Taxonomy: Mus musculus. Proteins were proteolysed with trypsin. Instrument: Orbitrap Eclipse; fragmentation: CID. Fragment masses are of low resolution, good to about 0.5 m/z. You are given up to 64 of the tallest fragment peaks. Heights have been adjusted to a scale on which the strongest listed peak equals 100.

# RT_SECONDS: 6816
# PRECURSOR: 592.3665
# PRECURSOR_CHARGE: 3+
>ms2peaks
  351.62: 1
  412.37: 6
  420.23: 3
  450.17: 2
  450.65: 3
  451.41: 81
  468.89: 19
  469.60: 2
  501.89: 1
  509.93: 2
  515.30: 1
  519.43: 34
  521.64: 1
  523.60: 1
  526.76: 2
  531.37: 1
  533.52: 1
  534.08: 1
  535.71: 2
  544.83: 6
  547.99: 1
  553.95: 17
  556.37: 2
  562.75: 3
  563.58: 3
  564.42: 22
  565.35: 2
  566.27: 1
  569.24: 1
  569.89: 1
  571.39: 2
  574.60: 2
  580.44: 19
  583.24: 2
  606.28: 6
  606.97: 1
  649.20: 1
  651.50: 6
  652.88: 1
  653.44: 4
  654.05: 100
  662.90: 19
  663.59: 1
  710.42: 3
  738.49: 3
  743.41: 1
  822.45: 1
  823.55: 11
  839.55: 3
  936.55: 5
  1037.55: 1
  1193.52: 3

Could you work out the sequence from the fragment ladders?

Charge 3+ and m/z 592.3665 put the neutral mass of the precursor at 1774.078 Da.

y ions: C-terminus first, starting mass water plus a proton (19.018):
y1 451.41: +432.39 = K(+304.21)
y2 564.42: +113.01 = L/I
y3 651.50: +87.08 = S
y4 738.49: +86.99 = S
y5 839.55: +101.06 = T
What remains between the final y ion and the whole peptide (MH+)? 935.53 = a gap, left open

b-ion ladder, read starting at the N-terminus, from a single proton (1.007):
b? 710.42: +709.41 = a gap, left open
b? 823.55: +113.13 = L/I
b? 936.55: +113.00 = L/I

These steps get as far as <gap 709.41>LLTSSLK(tmtpro), leaving the gaps open. L = Leu or Ile.

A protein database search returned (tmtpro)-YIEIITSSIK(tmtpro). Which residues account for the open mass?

Gap 709.41 -> (tmtpro)-YIE (709.397)
Calculated mass 1774.074 Da; observed 1774.078 Da.

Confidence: very high
Ion assignments:
b9-H2O 2+	654.05
y1	451.41
b6 2+	519.43
y2	564.42
b5 2+	468.89
b9 2+	662.90
b7-H2O 2+	553.95
b4	823.55
b8 2+	606.28
y3	651.50
b5	936.55
y4	738.49
y5	839.55
b3	710.42
y5 2+	420.23
y2 isotope	565.35